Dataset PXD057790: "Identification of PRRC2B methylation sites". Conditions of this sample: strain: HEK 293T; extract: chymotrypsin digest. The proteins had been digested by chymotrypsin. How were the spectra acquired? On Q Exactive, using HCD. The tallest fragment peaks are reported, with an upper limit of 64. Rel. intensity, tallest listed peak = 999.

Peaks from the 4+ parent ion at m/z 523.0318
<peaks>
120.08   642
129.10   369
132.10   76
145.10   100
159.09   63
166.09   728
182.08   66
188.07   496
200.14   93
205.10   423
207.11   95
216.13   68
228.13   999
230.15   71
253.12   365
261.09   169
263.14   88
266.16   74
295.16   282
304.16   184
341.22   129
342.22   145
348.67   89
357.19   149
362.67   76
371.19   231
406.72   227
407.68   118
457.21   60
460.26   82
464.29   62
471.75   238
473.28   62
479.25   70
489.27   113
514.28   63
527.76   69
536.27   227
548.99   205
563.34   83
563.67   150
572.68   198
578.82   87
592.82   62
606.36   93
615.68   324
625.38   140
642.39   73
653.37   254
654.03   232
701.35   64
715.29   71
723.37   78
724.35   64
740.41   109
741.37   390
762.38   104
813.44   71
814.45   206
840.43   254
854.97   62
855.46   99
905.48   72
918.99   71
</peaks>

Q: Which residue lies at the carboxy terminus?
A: Phenylalanine, i.e. F.

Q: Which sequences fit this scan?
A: SKKGQLNADEISLRPAQSF (prob. 99%)

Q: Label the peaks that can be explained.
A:
mz,ion
120.08,immonium F
166.09,y_1
216.13,b_2
253.12,y_2
471.75,b_9++
514.28,b_14+++
527.76,b_10-NH3++
536.27,b_10++
592.82,b_11++
625.38,b_6-NH3
642.39,b_6
854.97,b_16++
855.46,b_16++ iso1
905.48,y_8
918.99,b_17++